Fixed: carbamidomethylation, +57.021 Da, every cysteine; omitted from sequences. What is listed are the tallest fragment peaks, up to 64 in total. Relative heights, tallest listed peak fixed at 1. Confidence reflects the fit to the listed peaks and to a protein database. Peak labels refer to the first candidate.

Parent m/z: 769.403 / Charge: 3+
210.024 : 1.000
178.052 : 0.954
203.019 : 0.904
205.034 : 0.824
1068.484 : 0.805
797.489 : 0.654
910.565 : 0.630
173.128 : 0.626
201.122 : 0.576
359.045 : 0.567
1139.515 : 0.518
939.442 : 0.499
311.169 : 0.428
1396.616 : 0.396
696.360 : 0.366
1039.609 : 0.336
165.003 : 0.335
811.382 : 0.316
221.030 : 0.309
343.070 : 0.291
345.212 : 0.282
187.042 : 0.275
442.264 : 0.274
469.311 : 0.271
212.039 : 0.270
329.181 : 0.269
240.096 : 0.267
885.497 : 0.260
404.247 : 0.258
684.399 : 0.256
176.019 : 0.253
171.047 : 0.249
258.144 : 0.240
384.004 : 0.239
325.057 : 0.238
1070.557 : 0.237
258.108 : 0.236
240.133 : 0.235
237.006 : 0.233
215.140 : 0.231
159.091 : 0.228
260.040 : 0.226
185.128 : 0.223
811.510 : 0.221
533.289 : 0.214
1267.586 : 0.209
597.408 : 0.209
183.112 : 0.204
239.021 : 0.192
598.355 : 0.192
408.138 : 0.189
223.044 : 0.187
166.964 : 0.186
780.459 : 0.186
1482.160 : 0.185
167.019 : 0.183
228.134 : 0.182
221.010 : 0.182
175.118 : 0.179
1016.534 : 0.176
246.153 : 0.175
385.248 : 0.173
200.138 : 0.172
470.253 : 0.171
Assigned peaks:
m/z 404.247: y3 +KEK
m/z 533.289: y4 +E
m/z 696.360: y5 +Y
m/z 811.382: y6 +D
m/z 939.442: y7 +Q
m/z 1068.484: y8 +E
m/z 1139.515: y9 +A
m/z 1267.586: y10 +Q
m/z 1396.616: y11 +E
m/z 201.122: b2 +VT
m/z 329.181: b3 +Q
m/z 442.264: b4 +I
m/z 684.399: b6 +KN
m/z 797.489: b7 +L
m/z 910.565: b8 +I
m/z 1039.609: b9 +E
m/z 258.144: y2-H2O
m/z 183.112: b2-H2O
m/z 311.169: b3-H2O
m/z 780.459: b7-NH3
m/z 173.128: a2
m/z 408.138: internal DYE
m/z 469.311: internal IKNL
Leading candidate: VTQIKNLIEQAEQDYEKEK [0.99]
Mods: none
Calculated monoisotopic mass: 2305.1802 Da
Explained intensity: 41%
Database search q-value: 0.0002
Organism: Arabidopsis thaliana
Neutral mass: 2305.187 Da
Stretches of unproven order: V1-T2, K5-N6, K17-K19

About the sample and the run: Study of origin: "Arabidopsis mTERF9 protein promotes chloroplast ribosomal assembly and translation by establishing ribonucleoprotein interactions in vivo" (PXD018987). Derived from Arabidopsis thaliana. Proteolytic enzyme: trypsin. The instrument used was Q Exactive.